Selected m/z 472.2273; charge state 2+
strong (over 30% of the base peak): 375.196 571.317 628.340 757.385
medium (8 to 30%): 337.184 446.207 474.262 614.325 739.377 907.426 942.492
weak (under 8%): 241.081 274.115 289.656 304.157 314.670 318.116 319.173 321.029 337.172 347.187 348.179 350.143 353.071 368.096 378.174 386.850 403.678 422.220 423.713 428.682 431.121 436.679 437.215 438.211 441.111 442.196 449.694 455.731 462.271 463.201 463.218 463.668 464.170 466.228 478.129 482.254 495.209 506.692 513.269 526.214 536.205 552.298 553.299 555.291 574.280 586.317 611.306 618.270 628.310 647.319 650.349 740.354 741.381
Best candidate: GEEGPVAER (99%)
Mods: none; Precursor error: -0.7 ppm; Intensity explained: 61%; From protein: Cytochrome bd-type quinol oxidase, subunit 2 cydB (cydB, A0A0H3C6L1); Location: 195-203; Observed mass: 942.440 Da
Peak annotations:
304.157	y2
314.670	y6++
375.196	y3
463.218	precursor-H2O++
474.262	y4
553.299	y5-H2O
571.317	y5
611.306	y6-NH3
628.340	y6
739.377	y7-H2O
740.354	y7-NH3
757.385	y7

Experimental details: The sample derives from Caulobacter vibrioides NA1000. Proteins were digested with trypsin. Spectra from timsTOF Pro.